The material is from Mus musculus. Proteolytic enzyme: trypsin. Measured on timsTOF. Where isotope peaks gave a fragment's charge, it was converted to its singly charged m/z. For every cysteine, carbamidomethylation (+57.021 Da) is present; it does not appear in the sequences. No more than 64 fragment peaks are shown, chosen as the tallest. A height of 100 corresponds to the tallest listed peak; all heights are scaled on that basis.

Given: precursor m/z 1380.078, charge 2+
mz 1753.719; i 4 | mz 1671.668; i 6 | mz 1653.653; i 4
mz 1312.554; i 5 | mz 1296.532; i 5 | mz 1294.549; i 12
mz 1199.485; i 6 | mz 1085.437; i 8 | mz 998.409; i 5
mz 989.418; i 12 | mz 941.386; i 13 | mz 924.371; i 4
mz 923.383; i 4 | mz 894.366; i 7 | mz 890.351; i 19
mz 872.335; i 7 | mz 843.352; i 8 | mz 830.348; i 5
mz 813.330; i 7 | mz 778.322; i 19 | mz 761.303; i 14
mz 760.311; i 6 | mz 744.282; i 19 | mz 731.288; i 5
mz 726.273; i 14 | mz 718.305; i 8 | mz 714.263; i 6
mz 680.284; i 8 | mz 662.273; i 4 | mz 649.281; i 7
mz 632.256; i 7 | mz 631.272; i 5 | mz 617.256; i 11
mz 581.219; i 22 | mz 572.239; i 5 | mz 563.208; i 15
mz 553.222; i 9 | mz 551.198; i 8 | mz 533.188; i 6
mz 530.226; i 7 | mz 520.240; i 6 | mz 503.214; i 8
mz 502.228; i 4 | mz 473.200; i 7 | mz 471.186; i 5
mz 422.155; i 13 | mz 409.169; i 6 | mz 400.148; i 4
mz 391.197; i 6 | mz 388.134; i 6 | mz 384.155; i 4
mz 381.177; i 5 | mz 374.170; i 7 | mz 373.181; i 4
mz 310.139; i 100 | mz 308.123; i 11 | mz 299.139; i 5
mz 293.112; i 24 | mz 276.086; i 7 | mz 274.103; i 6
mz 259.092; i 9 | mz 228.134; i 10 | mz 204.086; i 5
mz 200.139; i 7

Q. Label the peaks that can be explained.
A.
a2	200.139
b2	228.134
internal EE	259.092
internal GDT	274.103
y2-NH3	293.112
internal YGS	308.123
y2	310.139
b3-NH3	374.170
internal GYY	384.155
internal EEE	388.134
b3	391.197
internal TSGY	409.169
internal YEE	422.155
internal SGYY	471.186
y3	473.200
b4-H2O	502.228
b4-NH3	503.214
b4	520.240
y4	530.226
internal YEEE	551.198
y5	617.256
b5-H2O	631.272
b5-NH3	632.256
b5	649.281
y6	718.305
b6-H2O	760.311
b6-NH3	761.303
b6	778.322
y8-H2O	872.335
y8	890.351
b7-H2O	923.383
b7	941.386
y9	989.418
b8	998.409
b9	1085.437
b10	1199.485
b11-H2O	1294.549
b11	1312.554
b14-H2O	1653.653
b14	1671.668
b15-NH3	1753.719

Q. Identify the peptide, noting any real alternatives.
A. QVYEEEYGSNLEDDVVGDTSGYYQ
Certainty: near certain, 99%

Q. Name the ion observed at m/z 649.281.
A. What appears at m/z 649.281 is b5, namely the first 5 residues (QVYEE), charge 1+.

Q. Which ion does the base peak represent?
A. The peak at m/z 310.139 is y2: the last 2 residues (YQ), charge 1+.

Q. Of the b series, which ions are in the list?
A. b2, b3, b4, b5, b6, b7, b8, b9, b10, b11 and b14.

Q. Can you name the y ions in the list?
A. y2, y3, y4, y5, y6, y8 and y9.